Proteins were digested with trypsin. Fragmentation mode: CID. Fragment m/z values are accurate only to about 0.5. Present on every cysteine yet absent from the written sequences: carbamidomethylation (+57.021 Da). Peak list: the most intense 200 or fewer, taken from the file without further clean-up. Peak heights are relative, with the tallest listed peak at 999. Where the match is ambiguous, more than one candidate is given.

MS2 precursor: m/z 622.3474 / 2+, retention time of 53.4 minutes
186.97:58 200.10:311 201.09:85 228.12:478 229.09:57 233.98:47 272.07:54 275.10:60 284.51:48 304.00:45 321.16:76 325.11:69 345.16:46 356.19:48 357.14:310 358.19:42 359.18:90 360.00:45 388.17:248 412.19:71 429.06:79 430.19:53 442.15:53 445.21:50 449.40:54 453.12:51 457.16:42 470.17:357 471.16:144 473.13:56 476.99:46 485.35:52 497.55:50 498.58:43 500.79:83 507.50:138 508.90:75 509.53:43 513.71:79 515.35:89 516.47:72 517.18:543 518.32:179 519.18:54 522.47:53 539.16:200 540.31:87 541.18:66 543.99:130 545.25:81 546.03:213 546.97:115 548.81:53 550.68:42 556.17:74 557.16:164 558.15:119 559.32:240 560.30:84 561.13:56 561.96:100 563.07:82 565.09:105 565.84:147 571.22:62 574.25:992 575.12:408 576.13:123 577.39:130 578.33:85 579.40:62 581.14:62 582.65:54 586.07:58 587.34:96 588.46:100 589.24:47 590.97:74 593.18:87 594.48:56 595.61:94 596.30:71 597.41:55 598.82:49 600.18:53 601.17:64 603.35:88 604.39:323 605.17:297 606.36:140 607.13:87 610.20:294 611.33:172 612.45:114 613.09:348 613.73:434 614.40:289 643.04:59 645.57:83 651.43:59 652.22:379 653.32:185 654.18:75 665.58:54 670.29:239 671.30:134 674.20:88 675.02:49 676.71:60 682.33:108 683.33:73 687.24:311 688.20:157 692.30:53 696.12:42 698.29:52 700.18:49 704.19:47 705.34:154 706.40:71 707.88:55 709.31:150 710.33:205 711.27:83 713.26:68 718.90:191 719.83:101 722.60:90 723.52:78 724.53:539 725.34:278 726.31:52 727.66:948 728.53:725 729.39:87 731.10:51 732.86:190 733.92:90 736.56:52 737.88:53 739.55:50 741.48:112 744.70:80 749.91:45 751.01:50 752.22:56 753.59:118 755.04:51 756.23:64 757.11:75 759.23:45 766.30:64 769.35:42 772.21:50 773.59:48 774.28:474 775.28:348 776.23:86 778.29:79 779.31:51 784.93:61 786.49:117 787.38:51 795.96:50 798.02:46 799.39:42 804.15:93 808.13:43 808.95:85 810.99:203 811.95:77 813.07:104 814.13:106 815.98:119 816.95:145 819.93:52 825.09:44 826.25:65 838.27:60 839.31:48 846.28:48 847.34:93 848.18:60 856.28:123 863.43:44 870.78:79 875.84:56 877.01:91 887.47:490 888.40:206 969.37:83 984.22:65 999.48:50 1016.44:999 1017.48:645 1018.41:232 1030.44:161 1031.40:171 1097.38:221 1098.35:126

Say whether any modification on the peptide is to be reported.
None.

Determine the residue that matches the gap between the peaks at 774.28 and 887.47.
Difference 113.19, in line with leucine or isoleucine (L/I) (residue mass 113.08).

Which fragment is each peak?
275.10,y2 +QK
388.17,y3 +L
517.18,y4 +E
574.25,y5 +G
687.24,y6 +I
774.28,y7 +S
887.47,y8 +L
1016.44,y9 +E
228.12,b2 +NI
357.14,b3 +E
470.17,b4 +L
557.16,b5 +S
670.29,b6 +I
856.28,b8 +GE
969.37,b9 +L
999.48,y9-NH3
453.12,b4-NH3
539.16,b5-H2O
709.31,b7-H2O
710.33,b7-NH3
200.10,a2
442.15,a4
613.73,precursor-H2O++
358.19,b3 isotope
471.16,b4 isotope
518.32,y4 isotope
540.31,b5-H2O isotope
575.12,y5 isotope
671.30,b6 isotope
688.20,y6 isotope
711.27,b7-NH3 isotope
888.40,y8 isotope
1017.48,y9 isotope

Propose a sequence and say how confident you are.
NIELSIGELQK
Conf.: 99%
Also possible: none in contention

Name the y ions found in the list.
y2, y3, y4, y5, y6, y7, y8 and y9.

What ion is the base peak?
m/z 1016.44: y9, the last 9 residues (ELSIGELQK), charge 1+.